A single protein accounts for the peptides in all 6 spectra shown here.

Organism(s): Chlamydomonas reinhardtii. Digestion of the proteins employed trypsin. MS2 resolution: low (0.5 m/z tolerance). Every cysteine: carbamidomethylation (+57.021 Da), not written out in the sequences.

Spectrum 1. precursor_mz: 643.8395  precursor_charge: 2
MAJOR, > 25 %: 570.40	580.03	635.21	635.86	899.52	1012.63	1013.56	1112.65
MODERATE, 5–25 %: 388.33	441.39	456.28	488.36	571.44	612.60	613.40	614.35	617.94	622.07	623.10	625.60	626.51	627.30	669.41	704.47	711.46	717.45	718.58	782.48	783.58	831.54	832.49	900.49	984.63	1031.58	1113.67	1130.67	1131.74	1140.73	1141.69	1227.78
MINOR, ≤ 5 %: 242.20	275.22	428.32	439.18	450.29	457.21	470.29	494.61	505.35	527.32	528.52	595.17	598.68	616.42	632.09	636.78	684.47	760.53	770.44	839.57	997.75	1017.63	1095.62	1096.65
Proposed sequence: RVAEALAAGGTDR (confidence 99%)
Marked peaks: y5 at 505.35, y8 at 760.53, y9 at 831.54, y11 at 1031.58, y12 at 1130.67, b4 at 456.28, b5 at 527.32, b7 at 711.46, b8 at 782.48, b9 at 839.57, b11 at 997.75, b12 at 1112.65, y5-NH3 at 488.36, b12-NH3 at 1095.62, a4 at 428.32, prec-H2O^2 at 635.21, b4 M+1 at 457.21, b8 M+1 at 783.58, y9 M+1 at 832.49, b12 M+1 at 1113.67, y12 M+1 at 1131.74

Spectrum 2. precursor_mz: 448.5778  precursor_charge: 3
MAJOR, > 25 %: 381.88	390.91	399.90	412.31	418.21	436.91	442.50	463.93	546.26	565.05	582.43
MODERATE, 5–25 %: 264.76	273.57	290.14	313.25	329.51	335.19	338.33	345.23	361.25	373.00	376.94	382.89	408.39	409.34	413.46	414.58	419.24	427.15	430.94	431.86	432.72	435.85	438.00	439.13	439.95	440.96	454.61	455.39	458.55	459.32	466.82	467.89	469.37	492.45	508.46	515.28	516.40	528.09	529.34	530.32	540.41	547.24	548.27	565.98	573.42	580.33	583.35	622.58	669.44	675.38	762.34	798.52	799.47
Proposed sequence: KALVGLSEQGADR (confidence 99%)
Marked peaks: y2 at 290.14, y3 at 361.25, y4 at 418.21, y5 at 546.26, y6 at 675.38, y6^2 at 338.33, y7 at 762.34, y7^2 at 381.88, y9^2 at 466.82, y10^2 at 516.40, b3 at 313.25, b4 at 412.31, b5 at 469.37, b6 at 582.43, b7 at 669.44, b7^2 at 335.19, b8 at 798.52, b8^2 at 399.90, b9^2 at 463.93, b10^2 at 492.45, b11^2 at 528.09, b8-H2O^2 at 390.91, y4 M+1 at 419.24, y5 M+1 at 547.24, b6 M+1 at 583.35, b8 M+1 at 799.47

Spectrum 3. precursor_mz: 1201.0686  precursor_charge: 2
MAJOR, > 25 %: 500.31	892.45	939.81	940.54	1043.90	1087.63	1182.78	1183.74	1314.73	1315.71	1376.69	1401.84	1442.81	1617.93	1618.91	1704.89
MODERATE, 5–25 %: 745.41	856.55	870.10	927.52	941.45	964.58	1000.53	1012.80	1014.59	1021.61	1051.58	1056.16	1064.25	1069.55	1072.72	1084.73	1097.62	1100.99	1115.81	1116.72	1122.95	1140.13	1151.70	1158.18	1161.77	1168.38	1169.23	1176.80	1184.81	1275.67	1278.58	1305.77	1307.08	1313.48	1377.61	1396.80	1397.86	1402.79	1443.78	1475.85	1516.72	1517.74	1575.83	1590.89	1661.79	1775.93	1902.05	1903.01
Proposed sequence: VASPVTAASTDSPPVEFGGMPGGGGR (confidence 99%)
Marked peaks: y6 at 500.31, y9 at 745.41, y10 at 892.45, y11 at 1021.61, y14 at 1314.73, y15 at 1401.84, y16 at 1516.72, y17 at 1617.93, y18 at 1704.89, y19 at 1775.93, y23^2 at 1072.72, y25^2 at 1151.70, b11 at 1000.53, b12 at 1087.63, b20 at 1902.05, b12-H2O at 1069.55, y14 M+1 at 1315.71, y15 M+1 at 1402.79, y16 M+1 at 1517.74, y17 M+1 at 1618.91, b20 M+1 at 1903.01

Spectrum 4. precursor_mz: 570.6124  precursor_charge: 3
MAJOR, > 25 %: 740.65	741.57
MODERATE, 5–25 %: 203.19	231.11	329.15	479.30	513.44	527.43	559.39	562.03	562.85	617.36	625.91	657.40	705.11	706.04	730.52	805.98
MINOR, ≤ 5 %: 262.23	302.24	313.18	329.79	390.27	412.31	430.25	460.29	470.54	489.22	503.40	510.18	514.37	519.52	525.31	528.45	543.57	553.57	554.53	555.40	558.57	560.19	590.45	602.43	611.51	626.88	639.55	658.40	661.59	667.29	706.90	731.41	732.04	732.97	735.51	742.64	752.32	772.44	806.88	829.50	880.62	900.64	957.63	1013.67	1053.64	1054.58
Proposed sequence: VMASAAAAHGWPAGAWR (confidence 99%)
Marked peaks: y4 at 489.22, y6 at 657.40, y8 at 900.64, y11^2 at 590.45, y12^2 at 625.91, y13^2 at 661.59, y14^2 at 705.11, y15^2 at 740.65, y16^2 at 805.98, b2 at 231.11, b3 at 302.24, b11 at 1053.64, b11^2 at 527.43, b6-H2O at 513.44, a2 at 203.19, b6-H2O M+1 at 514.37, y6 M+1 at 658.40, b11 M+1 at 1054.58

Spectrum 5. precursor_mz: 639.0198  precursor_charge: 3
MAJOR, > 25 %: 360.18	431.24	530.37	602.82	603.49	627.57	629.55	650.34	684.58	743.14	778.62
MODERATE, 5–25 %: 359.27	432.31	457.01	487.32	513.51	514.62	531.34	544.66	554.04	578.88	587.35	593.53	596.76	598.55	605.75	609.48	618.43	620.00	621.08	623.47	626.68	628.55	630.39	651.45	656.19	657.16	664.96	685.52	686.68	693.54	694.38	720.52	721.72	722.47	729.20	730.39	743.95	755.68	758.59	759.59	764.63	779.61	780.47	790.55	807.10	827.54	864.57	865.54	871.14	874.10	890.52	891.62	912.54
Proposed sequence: RAVFIPVELCTVVAGQR (confidence 99%)
Marked peaks: y3 at 360.18, y4 at 431.24, y5 at 530.37, y7 at 730.39, y8 at 890.52, y12^2 at 664.96, b5 at 587.35, b8 at 912.54, b8^2 at 457.01, b9^2 at 513.51, b10^2 at 593.53, b12^2 at 693.54, b13^2 at 743.14, b14^2 at 778.62, b15^2 at 807.10, b12-H2O^2 or b6 at 684.58, b16^2 or y16-H2O^2 at 871.14, y4 M+1 at 432.31, y5 M+1 at 531.34

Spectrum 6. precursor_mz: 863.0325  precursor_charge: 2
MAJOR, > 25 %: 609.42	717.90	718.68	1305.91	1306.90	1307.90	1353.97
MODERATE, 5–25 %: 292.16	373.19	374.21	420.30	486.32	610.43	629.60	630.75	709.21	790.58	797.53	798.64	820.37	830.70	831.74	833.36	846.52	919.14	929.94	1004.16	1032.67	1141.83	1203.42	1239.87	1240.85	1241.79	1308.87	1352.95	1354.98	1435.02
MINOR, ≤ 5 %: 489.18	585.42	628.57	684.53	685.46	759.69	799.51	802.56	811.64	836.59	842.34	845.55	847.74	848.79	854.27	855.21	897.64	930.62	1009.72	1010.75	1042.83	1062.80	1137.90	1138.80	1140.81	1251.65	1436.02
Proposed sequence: YKKPAQLVLVVLPEK (confidence 99%)
Marked peaks: y3 at 373.19, y4 at 486.32, y5 at 585.42, y6 at 684.53, y7 at 797.53, y9 at 1009.72, y10 at 1137.90, y12 at 1305.91, y13^2 at 717.90, b2 at 292.16, b3 at 420.30, b10 at 1140.81, b11 at 1239.87, b12 at 1352.95, b7-H2O at 811.64, y7 M+1 at 798.64

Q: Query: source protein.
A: Argonaute-like protein (CHLRE_16g689647v5, A0A2K3CW87).

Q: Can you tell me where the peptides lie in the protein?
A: VMASAAAAHGWPAGAWR (224-240), KALVGLSEQGADR (431-443), RAVFIPVELCTVVAGQR (483-499), RVAEALAAGGTDR (532-544), VASPVTAASTDSPPVEFGGMPGGGGR (636-661), YKKPAQLVLVVLPEK (682-696).

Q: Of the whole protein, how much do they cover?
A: Coverage = 101/1053 residues = 10%.